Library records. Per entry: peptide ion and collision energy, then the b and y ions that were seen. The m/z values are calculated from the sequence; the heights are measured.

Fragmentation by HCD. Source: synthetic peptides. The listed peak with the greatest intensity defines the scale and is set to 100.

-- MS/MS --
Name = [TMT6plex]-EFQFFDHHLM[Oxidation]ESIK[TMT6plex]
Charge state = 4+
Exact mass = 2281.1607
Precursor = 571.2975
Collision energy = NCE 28
# mass/charge,I,Annotation
245.184,5,y2(2+)
359.213,8,b1
376.276,100,y1
413.895,1,y8(3+)
426.739,5,y5(2+)
439.879,1,b8(3+)
477.573,4,b9(3+)
483.281,2,y6(2+)
489.360,42,y2
501.261,5,y10(3+)
506.281,23,b2
526.585,24,b10(3+)
550.283,12,y11(3+)
551.810,12,y7(2+)
569.599,22,b11(3+)
576.392,26,y3
590.785,5,b7(2+)
598.610,20,b12(3+)
620.339,14,y8(2+)
634.340,46,b3
659.314,19,b8(2+)
677.853,19,y9(2+)
705.434,14,y4
715.856,11,b9(2+)
751.387,22,y10(2+)
781.408,15,b4
789.374,4,b10(2+)
824.921,13,y11(2+)
852.470,3,y5
853.895,4,b11(2+)
897.411,4,b12(2+)
965.554,2,y6
1043.504,5,b6
1180.562,2,b7

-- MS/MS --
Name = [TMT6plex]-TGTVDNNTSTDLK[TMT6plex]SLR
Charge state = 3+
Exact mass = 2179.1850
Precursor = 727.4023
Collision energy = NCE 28
# mass/charge,I,Annotation
175.119,18,y1
288.203,2,y2
331.218,9,b1
366.750,1,y4(2+)
375.235,4,y3
388.239,3,b2
423.292,100,y5(2+)
480.806,5,y6(2+)
574.845,5,y8(2+)
588.355,7,b4
625.369,6,y9(2+)
703.382,33,b5
739.412,53,y11(2+)
796.926,3,y12(2+)
817.425,4,b6
846.460,2,y13(2+)
896.984,1,y14(2+)
903.486,4,b13(2+)
925.495,6,y15(2+)
931.468,2,b7
947.002,3,b14(2+)
1003.544,11,b15(2+)
1148.684,1,y8
1335.623,4,b11

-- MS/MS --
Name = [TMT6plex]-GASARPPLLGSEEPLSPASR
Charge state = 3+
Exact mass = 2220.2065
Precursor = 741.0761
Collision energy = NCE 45
# mass/charge,I,Annotation
175.119,72,y1
262.151,13,y2
287.192,15,b1
333.188,6,y3
336.703,13,b5(2+)
358.229,27,b2
385.230,3,b6(2+)
430.241,46,y4
433.756,3,b7(2+)
445.261,55,b3
490.298,13,b8(2+)
516.298,34,b4
517.273,31,y5
546.840,8,b9(2+)
575.351,11,b10(2+)
618.867,20,b11(2+)
672.399,11,b5
683.388,59,b12(2+)
727.410,100,y7
747.909,75,b13(2+)
775.415,6,y15(2+)
796.436,24,b14(2+)
852.978,4,b15(2+)
856.452,23,y8
896.494,3,b16(2+)
979.589,3,b8
980.539,3,b18(2+)
985.495,7,y9
1024.055,4,b19(2+)
1072.527,10,y10
1129.548,35,y11
1236.726,1,b11
1242.632,23,y12
1355.717,8,y13
1365.769,6,b12
1452.769,11,y14
1494.811,6,b13
1549.822,20,y15
1591.864,1,b14

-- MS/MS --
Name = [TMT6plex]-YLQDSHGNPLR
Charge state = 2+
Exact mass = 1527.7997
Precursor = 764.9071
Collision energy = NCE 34
# mass/charge,I,Annotation
175.119,44,y1
385.256,22,y3
393.234,56,b1
506.318,33,b2
556.320,11,y5
572.783,33,b8(2+)
634.376,11,b3
749.403,89,b4
780.411,100,y7
836.435,11,b5
895.438,11,y8
973.494,11,b6
1023.497,22,y9
1136.581,22,y10
1144.558,22,b8
1354.695,11,b10

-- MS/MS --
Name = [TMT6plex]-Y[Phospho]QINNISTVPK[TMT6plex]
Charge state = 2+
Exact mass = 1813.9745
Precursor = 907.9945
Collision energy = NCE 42
# mass/charge,I,Annotation
376.276,18,y1
473.200,29,b1
473.328,100,y2
572.397,6,y3
601.258,30,b2
673.445,2,y4
714.343,10,b3
760.477,5,y5
828.385,10,b4
942.428,17,b5
1055.512,5,b6

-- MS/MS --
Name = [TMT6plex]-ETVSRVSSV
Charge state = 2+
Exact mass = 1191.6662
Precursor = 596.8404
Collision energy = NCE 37
# mass/charge,I,Annotation
118.086,18,y1
205.118,64,y2
292.150,18,y3
359.213,65,b1
391.219,3,y4
401.735,100,b5(2+)
451.269,12,b6(2+)
460.260,42,b2
494.785,26,b7(2+)
538.301,63,b8(2+)
559.329,91,b3
634.352,16,y6
646.361,27,b4
733.420,16,y7
834.468,46,y8

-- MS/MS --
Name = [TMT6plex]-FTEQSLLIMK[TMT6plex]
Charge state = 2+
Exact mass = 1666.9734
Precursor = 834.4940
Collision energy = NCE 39
# mass/charge,I,Annotation
376.276,89,y1
377.239,66,b1
478.286,33,b2
507.316,100,y2
607.329,53,b3
620.400,61,y3
733.484,40,y4
735.387,40,b4
822.419,57,b5
846.568,19,y5
933.600,21,y6
935.504,63,b6
1048.588,62,b7
1061.659,11,y7
1161.672,27,b8
1190.702,7,y8
1291.749,12,y9
1292.712,11,b9

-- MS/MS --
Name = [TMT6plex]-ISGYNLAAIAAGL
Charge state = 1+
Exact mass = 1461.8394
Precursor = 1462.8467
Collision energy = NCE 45
# mass/charge,I,Annotation
132.102,2,y1
189.123,4,y2
343.254,100,b1
430.286,71,b2
487.308,86,b3
650.371,49,b4
764.414,98,b5
877.498,21,b6
948.535,9,b7
1019.572,1,b8

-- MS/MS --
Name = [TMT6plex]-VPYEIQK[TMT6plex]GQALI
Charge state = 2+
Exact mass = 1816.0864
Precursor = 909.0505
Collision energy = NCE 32
# mass/charge,I,Annotation
329.239,100,b1
426.291,1,b2
589.355,3,b3
658.903,8,b7(2+)
687.413,3,b8(2+)
718.397,7,b4
744.935,10,y11(2+)
751.443,17,b9(2+)
786.961,25,b10(2+)
831.481,4,b5
843.503,24,b11(2+)
858.561,8,y6
959.540,2,b6
986.620,6,y7
1099.704,5,y8
1228.746,3,y9
1391.810,2,y10
1488.862,37,y11

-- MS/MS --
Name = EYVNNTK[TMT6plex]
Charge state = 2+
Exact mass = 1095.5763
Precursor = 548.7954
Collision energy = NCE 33
# mass/charge,I,Annotation
293.113,70,b2
353.208,4,y4(2+)
376.276,53,y1
392.182,8,b3
402.742,4,y5(2+)
477.323,58,y2
506.225,3,b4
591.366,59,y3
705.409,100,y4
804.478,25,y5

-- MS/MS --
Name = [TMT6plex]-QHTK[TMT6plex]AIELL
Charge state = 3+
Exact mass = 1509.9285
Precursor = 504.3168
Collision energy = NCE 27
# mass/charge,I,Annotation
132.102,12,y1
245.186,19,y2
248.147,4,b2(2+)
298.671,5,b3(2+)
358.229,4,b1
374.229,4,y3
477.300,14,b4(2+)
495.288,7,b2
512.819,19,b5(2+)
569.361,33,b6(2+)
633.882,100,b7(2+)
690.424,30,b8(2+)

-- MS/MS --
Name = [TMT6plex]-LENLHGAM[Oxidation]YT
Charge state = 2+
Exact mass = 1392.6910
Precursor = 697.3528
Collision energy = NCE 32
# mass/charge,I,Annotation
283.129,3,y2
343.254,4,b1
418.745,33,b5(2+)
430.164,5,y3
447.256,83,b6(2+)
472.297,7,b2
482.774,99,b7(2+)
556.292,100,b8(2+)
558.223,1,y5
586.340,23,b3
637.824,17,b9(2+)
695.282,5,y6
699.424,50,b4
836.483,28,b5
893.504,10,b6
964.541,8,b7

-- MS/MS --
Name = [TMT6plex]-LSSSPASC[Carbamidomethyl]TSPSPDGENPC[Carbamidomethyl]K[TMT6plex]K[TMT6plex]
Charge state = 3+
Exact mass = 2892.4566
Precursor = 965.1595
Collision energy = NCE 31
# mass/charge,I,Annotation
495.812,40,y4(2+)
552.834,20,y5(2+)
604.350,40,b4
645.866,100,y7(2+)
751.906,40,y9(2+)
843.948,60,y11(2+)
990.617,20,y4
1145.564,20,y17(2+)
1207.583,40,b10
1276.112,20,y20(2+)
1603.747,20,b14

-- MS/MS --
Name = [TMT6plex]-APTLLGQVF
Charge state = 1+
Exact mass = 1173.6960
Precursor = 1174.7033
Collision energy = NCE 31
# mass/charge,I,Annotation
166.086,1,y1
265.155,1,y2
301.207,62,b1
398.260,6,b2
499.308,38,b3
563.319,2,y5
612.392,92,b4
676.403,2,y6
725.476,86,b5
782.497,41,b6
874.503,21,y8
910.556,100,b7
1009.624,46,b8